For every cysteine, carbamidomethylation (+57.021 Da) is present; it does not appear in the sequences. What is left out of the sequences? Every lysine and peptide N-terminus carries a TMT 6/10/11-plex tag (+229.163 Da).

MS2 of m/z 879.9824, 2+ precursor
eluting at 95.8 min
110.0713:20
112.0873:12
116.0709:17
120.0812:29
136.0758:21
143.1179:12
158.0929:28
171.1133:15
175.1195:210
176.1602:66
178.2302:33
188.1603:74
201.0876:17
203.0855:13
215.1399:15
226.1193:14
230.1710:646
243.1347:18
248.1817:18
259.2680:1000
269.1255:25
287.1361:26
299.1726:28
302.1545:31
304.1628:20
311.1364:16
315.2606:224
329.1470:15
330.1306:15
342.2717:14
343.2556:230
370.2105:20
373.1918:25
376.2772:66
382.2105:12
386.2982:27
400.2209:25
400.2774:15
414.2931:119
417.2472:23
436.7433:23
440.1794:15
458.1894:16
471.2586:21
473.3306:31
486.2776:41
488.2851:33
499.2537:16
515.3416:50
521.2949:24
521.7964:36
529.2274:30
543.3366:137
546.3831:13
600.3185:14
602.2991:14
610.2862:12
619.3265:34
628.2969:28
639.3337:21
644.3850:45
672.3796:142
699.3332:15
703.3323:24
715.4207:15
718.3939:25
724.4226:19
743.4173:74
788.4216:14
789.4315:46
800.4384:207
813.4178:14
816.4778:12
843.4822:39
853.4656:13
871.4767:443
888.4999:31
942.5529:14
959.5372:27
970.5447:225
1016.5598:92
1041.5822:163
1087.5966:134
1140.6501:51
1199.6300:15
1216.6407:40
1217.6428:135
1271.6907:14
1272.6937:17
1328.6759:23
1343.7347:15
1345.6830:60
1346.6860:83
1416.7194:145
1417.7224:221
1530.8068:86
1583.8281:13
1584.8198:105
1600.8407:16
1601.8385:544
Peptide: IAEEAGAVAVMALER
Confidence: 99%
Also possible: none close
Formula: C73[13C]4H132N19[15N]O24S; Calculated monoisotopic mass: 1757.9549 Da; Mass error: -2.6 ppm; Bond coverage: 14 of 14; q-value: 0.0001
Peak identities:
y1 175.12
y2 304.16
y3 417.25
y4 488.29
y5 619.33
y6 718.39
y7 789.43
y8 888.50
y9 959.54
y10 1016.56
y11 1087.60
y12 1216.64
y13 1345.68
y14 1416.72
b1 343.26
b2 414.29
b3 543.34
b4 672.38
b5 743.42
b6 800.44
b7 871.48
b8 970.54
b9 1041.58
b10 1140.65
b11 1271.69
y1-NH3 158.09
y2-NH3 287.14
y3-NH3 400.22
y4-NH3 471.26
y5-NH3 602.30
b7-H2O 853.47
a1 315.26
a2 386.30
a3 515.34
a4 644.39
a5 715.42
a7 843.48
a8 942.55
int(AV-CO) 143.12
int(AV) 171.11
int(AE) 201.09
int(MA) 203.09
int(LE-CO) 215.14
int(LE) 243.13
int(AGAV) 299.17
int(AVM) 302.15
int(EAGA) 329.15
int(AEE) 330.13
int(AVMA) 373.19
immonium R-NH3 112.09
tag ion 230.17
b11 iso1 1272.69
y13 iso1 1346.69
y14 iso1 1417.72

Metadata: The sample was sourced from Bacillus subtilis PY79. Sample conditions: strain: PY79; material: mature spores; extract: high pH reversed-phase peptide fraction; fraction: 3. Peptides were generated by digestion with trypsin. Spectra from Orbitrap Fusion.